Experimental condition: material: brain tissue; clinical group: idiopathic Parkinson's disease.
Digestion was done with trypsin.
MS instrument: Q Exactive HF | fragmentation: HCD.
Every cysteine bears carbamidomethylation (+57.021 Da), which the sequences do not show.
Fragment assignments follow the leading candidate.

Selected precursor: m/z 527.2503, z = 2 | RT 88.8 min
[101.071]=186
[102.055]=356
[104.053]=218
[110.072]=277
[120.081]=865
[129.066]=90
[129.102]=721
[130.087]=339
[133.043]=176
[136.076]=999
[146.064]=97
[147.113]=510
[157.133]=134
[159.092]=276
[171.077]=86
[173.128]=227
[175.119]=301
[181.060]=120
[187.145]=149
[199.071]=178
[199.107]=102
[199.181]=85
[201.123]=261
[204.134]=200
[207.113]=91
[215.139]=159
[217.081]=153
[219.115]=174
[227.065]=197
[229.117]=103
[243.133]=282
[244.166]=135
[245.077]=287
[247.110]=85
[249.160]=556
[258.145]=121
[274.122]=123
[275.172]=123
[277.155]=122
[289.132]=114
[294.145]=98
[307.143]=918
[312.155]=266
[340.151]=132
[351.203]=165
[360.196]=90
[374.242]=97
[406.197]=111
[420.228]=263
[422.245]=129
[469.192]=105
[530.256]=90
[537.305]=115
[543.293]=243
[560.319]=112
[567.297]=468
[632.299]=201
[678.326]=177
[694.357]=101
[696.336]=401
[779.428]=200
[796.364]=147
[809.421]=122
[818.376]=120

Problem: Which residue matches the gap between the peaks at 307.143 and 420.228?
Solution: The gap amounts to 113.085; the matching residue is leucine or isoleucine (L/I) at residue mass 113.084.

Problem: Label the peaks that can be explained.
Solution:
147.11  y1
307.14  y2
420.23  y3
567.30  y4
696.34  y5
809.42  y6
245.08  b2
129.10  y1-H2O
130.09  y1-NH3
289.13  y2-H2O
678.33  y5-H2O
227.07  b2-H2O
340.15  b3-H2O
469.19  b4-H2O
102.06  a1
217.08  a2
120.08  immonium F
133.04  immonium C(cam)

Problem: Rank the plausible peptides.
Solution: EDIEFICK (prob. 0.99)

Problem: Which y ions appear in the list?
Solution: y1, y2, y3, y4, y5 and y6.

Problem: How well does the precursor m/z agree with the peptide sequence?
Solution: Calc. m/z 527.2497, error +1.1 ppm.

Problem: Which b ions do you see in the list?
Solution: b2.

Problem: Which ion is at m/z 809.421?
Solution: The peak at m/z 809.421 is the ion y6, which here means the last 6 residues (IEFICK), charge 1+.